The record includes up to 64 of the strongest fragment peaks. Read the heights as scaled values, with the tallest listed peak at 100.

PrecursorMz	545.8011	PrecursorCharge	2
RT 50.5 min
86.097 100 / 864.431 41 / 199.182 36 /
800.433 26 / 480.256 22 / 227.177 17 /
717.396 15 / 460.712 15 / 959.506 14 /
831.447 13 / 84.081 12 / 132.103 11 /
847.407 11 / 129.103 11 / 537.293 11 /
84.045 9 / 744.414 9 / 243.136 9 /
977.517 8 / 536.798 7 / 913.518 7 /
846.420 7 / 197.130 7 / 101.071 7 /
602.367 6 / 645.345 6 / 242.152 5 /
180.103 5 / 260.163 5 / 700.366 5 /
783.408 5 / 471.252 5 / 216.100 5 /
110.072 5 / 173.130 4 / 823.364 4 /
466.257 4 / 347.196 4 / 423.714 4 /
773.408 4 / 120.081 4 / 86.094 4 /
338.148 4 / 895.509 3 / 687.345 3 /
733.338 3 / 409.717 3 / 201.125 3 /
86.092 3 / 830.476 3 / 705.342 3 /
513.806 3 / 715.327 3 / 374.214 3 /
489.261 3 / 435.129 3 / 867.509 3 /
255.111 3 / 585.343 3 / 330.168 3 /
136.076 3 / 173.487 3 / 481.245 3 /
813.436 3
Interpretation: LLM[Oxidation]DRVSQI (confidence 0.99)
Modifications: oxidation on M3; Elemental formula: C46H83N13O15S; Monoisotopic mass: 1089.5852 Da; Mass error: +2.2 ppm; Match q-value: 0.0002; Source protein: UDP-glucuronosyltransferase 3A2 (UGT3A2, Q3SY77); Residues: 37-45; Taxon: Homo sapiens; Order taken from the database: none
Ion assignments: [(132.103, "y1 +I"), (260.163, "y2 +Q"), (347.196, "y3 +S"), (602.367, "y5 +RV"), (717.396, "y6 +D"), (864.431, "y7 +M[Oxidation]"), (977.517, "y8 +L"), (489.261, "y8++"), (227.177, "b2 +LL"), (374.214, "b3 +M[Oxidation]"), (645.345, "b5 +DR"), (744.414, "b6 +V"), (831.447, "b7 +S"), (959.506, "b8 +Q"), (480.256, "b8++"), (242.152, "y2-H2O"), (243.136, "y2-NH3"), (330.168, "y3-NH3"), (585.343, "y5-NH3"), (700.366, "y6-NH3"), (800.433, "y7-CH4SO"), (846.420, "y7-H2O"), (847.407, "y7-NH3"), (423.714, "y7-H2O++"), (913.518, "y8-CH4SO"), (813.436, "b7-H2O"), (895.509, "b8-CH4SO"), (471.252, "b8-H2O++"), (199.182, "a2"), (513.806, "precursor-CH4SO++"), (536.798, "precursor-H2O++"), (537.293, "precursor-NH3++"), (216.100, "int. SQ"), (84.045, "imm. Q-NH3"), (86.097, "imm. L/I"), (101.071, "imm. Q")]

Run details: The material is from Homo sapiens. Experimental condition: run type: fraction series; strain: SK-N-MC expressing HLA-A*02:01; material: cells; health: Ewing sarcoma; treatment: interferon gamma; dose: 100 IU/mL; time: 24 h; extract: HLA class I peptides (bb7.2 immunoprecipitation); fraction: 1. Peptides analyzed as is, no protease digest. The mass spectrometer used was Orbitrap Fusion, with HCD as the fragmentation method.